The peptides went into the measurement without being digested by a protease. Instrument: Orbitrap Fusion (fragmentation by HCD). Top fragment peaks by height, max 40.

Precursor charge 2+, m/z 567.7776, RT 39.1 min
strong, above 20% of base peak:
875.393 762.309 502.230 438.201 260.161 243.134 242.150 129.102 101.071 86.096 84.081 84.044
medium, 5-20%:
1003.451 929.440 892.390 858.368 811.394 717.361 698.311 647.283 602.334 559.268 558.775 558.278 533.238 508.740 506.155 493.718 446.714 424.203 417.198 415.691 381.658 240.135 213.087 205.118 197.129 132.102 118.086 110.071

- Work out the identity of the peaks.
  y_1 +L (132.102) | y_2 +Q (260.161) | b_4 (533.238) | b_5 +N (647.283) | b_6 +D (762.309) | b_6^2 (381.658) | b_7 +I (875.393) | b_7^2 (438.201) | b_8 +Q (1003.451) | b_8^2 (502.230) | y_2-18 (242.150) | y_2-17 (243.134) | b_2-17 (240.135) | b_6-64 (698.311) | b_7-64 (811.394) | b_7-17 (858.368) | b_8-17^2 (493.718) | p-18^2 (558.775) | p-17^2 (559.268) | internal M[Oxidation]END (506.155) | immonium E-18 (84.044) | immonium K-17 (84.081) | immonium L/I (86.096) | immonium Q (101.071)

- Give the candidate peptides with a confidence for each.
    KQM[Oxidation]ENDIQL	0.99
Probable co-eluting peptide: KLM[Oxidation]NVDPDSV (2+), giving y_1 (118.086) | y_2 (205.118) | y_4 (417.198) | b_5 (602.334) | b_6 (717.361) | b_8 (929.440)